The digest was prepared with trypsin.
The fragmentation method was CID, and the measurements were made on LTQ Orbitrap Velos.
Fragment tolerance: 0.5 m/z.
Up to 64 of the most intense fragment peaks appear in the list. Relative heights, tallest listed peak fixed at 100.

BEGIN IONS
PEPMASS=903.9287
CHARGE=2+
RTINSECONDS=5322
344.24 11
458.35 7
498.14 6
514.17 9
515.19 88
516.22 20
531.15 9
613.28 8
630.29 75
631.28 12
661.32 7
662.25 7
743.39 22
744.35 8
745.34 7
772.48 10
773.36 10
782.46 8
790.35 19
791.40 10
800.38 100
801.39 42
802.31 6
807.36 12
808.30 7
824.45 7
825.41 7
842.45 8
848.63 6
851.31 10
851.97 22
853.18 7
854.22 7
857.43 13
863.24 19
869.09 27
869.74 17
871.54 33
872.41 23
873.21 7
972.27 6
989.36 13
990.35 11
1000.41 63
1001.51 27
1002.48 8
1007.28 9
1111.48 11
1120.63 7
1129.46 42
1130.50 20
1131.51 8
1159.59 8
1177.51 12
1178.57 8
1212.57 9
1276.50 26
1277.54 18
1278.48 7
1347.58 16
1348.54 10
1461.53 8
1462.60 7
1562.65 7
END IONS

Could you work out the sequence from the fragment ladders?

The 2+ precursor ion, m/z 903.9287, has neutral mass 1805.843 Da.

y ladder from the C-terminus, baseline water + proton = 19.018:
y ion 344.24: +325.22 = an unread stretch
y ion 458.35: +114.11 = N
y ion 515.19: +56.84 = G
y ion 630.29: +115.10 = D
y ion 743.39: +113.10 = L/I
y ion 800.38: +56.99 = G
y ion 1000.41: +200.03 = a gap that fits A + E, or L/I + S, or T + V (order open)
y ion 1129.46: +129.05 = E
y ion 1276.50: +147.04 = a mass that would fit F, or M(+15.99)
y ion 1347.58: +71.08 = A
y ion 1461.53: +113.95 = N
y ion 1562.65: +101.12 = T
The gap from the last y ion to the whole peptide (MH+) is 244.20, which corresponds to a gap that fits D + E, or F + P, or L/I + M, or M(+15.99) + P (order open)

b fragments, read from the N-terminus, starting with one proton (1.007):
b ion 531.15: +530.14 = an unread stretch
b ion 807.36: +276.21 = a gap that fits E + F, or E + M(+15.99), or L/I + Y (order open)
b ion 1007.28: +199.92 = a gap that fits A + E, or L/I + S, or T + V (order open)
b ion 1177.51: +170.23 = a gap that fits A + V, or G + L/I (order open)

Result: [244.20 Da]TNA[147.04 Da]E[199.92 Da]GLDGN[325.22 Da], incomplete where a mass is shown. Read L as L or I.

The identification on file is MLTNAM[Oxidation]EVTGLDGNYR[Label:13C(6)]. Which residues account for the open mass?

ML accounts for the 244.20 gap (calc. 244.125).
M[Oxidation] accounts for the 147.04 gap (calc. 147.035).
VT accounts for the 199.92 gap (calc. 200.116).
YR[Label:13C(6)] accounts for the 325.22 gap (calc. 325.185).
Calculated mass 1805.838 Da; observed 1805.843 Da.

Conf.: 99%
Fragment annotation: y2 344.24, y3 458.35, y4 515.19, y5 630.29, y6 743.39, y7 800.38, y9 1000.41, y10 1129.46, y11 1276.50, y12 1347.58, y13 1461.53, y14 1562.65, b5 531.15, b7 807.36, b9 1007.28, b11 1177.51, y4-NH3 498.14, y5-NH3 613.28, y10-H2O 1111.48, b5-NH3 514.17, b6-NH3 661.32, b7-NH3 790.35, b9-H2O 989.36, b11-H2O 1159.59, y4 isotope 516.22, y5 isotope 631.28, y6 isotope 744.35, b7-NH3 isotope 791.40, y7 isotope 801.39, b7 isotope 808.30, y9 isotope 1001.51, y10 isotope 1130.50, b11 isotope 1178.57, y11 isotope 1277.54, y12 isotope 1348.54, y13 isotope 1462.60